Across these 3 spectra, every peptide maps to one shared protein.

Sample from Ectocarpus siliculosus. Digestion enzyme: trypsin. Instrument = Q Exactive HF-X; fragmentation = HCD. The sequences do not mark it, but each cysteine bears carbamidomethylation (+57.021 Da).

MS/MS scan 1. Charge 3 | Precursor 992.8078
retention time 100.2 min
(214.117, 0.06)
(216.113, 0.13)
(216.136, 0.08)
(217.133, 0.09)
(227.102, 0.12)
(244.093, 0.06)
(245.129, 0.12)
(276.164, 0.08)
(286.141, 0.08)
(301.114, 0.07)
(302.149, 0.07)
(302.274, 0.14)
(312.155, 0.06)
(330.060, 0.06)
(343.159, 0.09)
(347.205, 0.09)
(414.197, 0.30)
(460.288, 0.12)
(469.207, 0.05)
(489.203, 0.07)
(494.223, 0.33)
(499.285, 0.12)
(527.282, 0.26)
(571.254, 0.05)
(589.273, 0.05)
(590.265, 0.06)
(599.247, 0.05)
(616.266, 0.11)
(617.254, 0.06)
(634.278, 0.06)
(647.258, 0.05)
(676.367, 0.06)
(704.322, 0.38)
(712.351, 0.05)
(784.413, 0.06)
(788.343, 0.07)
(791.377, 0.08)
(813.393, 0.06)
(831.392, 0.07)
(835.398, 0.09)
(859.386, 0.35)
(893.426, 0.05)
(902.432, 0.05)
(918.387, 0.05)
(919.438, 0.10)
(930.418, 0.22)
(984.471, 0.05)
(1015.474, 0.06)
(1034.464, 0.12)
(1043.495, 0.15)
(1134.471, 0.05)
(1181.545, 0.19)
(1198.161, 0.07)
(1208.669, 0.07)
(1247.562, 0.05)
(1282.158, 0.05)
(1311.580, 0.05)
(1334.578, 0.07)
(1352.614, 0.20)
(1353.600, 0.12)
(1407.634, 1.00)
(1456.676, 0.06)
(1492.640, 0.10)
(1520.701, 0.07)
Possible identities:
#1 GIDGAIPSVDELM(ox)AAIPEFDQDTDIATR (confident, 99%)
Peaks accounted for: PE internal (227.102) | DQ internal (244.093) | y2 (276.164) | b3 (286.141) | b4 (343.159) | y3 (347.205) | b5 (414.197) | y4 (460.288) | a6 (499.285) | b6 (527.282) | PEFDQ internal (617.254) | y6 (676.367) | y12 2+ (704.322) | y7 (791.377) | y8-NH3 (902.432) | y8 (919.438) | y9 (1034.464) | y10 (1181.545) | y12 (1407.634) | b15 (1456.676) | y13 (1520.701)

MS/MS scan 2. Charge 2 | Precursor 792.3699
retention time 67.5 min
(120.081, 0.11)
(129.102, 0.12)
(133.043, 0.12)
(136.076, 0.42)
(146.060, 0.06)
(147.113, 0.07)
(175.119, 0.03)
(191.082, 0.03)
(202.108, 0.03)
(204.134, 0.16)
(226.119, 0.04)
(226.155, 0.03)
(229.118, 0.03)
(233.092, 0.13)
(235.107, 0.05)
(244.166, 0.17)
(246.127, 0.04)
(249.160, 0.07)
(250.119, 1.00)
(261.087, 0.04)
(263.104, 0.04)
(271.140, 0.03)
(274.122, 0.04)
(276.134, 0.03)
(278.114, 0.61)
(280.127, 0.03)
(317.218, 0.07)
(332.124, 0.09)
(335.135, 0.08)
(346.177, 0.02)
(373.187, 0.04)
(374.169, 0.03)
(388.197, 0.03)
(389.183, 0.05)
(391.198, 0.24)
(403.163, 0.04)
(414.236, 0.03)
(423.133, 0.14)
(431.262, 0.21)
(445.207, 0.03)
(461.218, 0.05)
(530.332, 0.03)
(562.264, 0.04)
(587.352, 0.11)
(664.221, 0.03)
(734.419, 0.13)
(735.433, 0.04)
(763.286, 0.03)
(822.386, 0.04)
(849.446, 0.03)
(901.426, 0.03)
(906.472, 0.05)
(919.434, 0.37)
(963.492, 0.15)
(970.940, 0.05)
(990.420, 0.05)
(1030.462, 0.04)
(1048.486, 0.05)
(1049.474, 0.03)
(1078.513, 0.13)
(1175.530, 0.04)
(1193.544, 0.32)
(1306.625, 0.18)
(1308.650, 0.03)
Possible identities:
#1 NYIDN(deam)GGDFGVNLGK (confident, 99%)
Peaks accounted for: immonium F (120.081) | y1-H2O (129.102) | immonium Y (136.076) | y1 (147.113) | y2 (204.134) | ID internal (229.118) | DF-CO internal (235.107) | a2 (250.119) | b2-NH3 (261.087) | DF internal (263.104) | GVN internal (271.140) | b2 (278.114) | y3 (317.218) | b3-H2O (373.187) | b3-NH3 (374.169) | b3 (391.198) | y4-NH3 (414.236) | y4 (431.262) | y5 (530.332) | y6 (587.352) | y7 (734.419) | y8 (849.446) | y9 (906.472) | y10 (963.492) | y11 (1078.513) | y12-H2O (1175.530) | y12 (1193.544) | y13 (1306.625)

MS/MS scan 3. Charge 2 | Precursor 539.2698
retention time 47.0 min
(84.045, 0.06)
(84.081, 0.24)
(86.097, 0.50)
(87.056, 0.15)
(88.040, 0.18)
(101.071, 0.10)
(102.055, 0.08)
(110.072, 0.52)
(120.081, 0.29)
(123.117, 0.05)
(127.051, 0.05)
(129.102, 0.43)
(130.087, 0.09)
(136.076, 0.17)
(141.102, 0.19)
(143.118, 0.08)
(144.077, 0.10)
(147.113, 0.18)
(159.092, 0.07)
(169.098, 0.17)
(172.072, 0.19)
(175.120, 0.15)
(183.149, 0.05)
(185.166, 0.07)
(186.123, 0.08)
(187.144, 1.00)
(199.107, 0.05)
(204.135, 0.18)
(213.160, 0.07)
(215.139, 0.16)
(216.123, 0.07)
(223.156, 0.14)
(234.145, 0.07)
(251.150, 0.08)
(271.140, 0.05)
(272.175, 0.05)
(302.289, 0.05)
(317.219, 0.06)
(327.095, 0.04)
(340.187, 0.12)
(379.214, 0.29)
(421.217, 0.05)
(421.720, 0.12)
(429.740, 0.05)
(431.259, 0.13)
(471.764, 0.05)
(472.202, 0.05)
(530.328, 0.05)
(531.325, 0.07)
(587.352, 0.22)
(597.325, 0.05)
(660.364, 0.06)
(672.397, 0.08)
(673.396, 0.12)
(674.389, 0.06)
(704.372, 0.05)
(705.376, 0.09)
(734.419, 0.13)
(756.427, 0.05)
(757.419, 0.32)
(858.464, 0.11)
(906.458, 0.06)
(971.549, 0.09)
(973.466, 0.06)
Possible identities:
#1 NGGDFGVNLGK (confident, 99%)
Peaks accounted for: immonium K-NH3 (84.081) | immonium L/I (86.097) | a1 (87.056) | immonium D (88.040) | immonium F (120.081) | y1-H2O (129.102) | y1-NH3 (130.087) | a2 (144.077) | y1 (147.113) | b2 (172.072) | y2-H2O (186.123) | y2 (204.135) | GVN internal (271.140) | y3 (317.219) | b4-NH3 (327.095) | y4 (431.259) | y5 (530.328) | y6 (587.352) | y7 (734.419) | y9 (906.458)

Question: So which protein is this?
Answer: transketolase (Esi_0002_0327, D7FQF5).

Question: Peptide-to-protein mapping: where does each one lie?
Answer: GIDGAIPSVDELMAAIPEFDQDTDIATR (394-421), NYIDNGGDFGVNLGK (451-465), NGGDFGVNLGK (455-465).

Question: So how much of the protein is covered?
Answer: Of 729 residues, they cover 43 (6%).